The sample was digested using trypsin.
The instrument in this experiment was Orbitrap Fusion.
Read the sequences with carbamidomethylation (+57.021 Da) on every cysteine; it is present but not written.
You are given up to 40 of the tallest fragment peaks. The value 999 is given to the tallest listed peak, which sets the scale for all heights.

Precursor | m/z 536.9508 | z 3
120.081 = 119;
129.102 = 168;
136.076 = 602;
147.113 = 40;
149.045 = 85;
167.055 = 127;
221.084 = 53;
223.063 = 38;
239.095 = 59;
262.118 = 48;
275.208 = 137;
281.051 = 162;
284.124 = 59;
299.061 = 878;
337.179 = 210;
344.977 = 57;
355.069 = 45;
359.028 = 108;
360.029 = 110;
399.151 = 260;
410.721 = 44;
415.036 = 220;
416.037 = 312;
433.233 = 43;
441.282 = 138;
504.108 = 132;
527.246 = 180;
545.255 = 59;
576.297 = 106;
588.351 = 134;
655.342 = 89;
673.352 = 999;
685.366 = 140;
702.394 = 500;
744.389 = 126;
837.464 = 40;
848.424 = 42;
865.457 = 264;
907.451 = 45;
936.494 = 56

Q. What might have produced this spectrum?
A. KAGLAFNYAPGEDKK (0.99)

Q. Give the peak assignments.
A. 120.081 [b3-H2O^2+], 129.102 [y1-H2O], 136.076 [Y immonium], 147.113 [y1], 262.118 [internal FN], 275.208 [y2], 284.124 [internal PGE], 337.179 [y6^2+], 399.151 [internal PGED], 433.233 [b8^2+], 441.282 [b5], 527.246 [internal PGEDK], 576.297 [y5], 588.351 [b6], 655.342 [y6-H2O], 673.352 [y6], 685.366 [b7-NH3], 702.394 [b7], 744.389 [y7], 837.464 [a8], 848.424 [b8-NH3], 865.457 [b8], 907.451 [y8], 936.494 [b9]

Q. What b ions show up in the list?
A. b5, b6, b7, b8 and b9.

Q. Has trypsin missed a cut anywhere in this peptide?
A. Cleavage was missed after K1 and K14, for a total of 2.

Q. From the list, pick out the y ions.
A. y1, y2, y5, y6, y7 and y8.

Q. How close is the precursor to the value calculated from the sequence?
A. Theory gives m/z 536.9509; the error is then -0.1 ppm.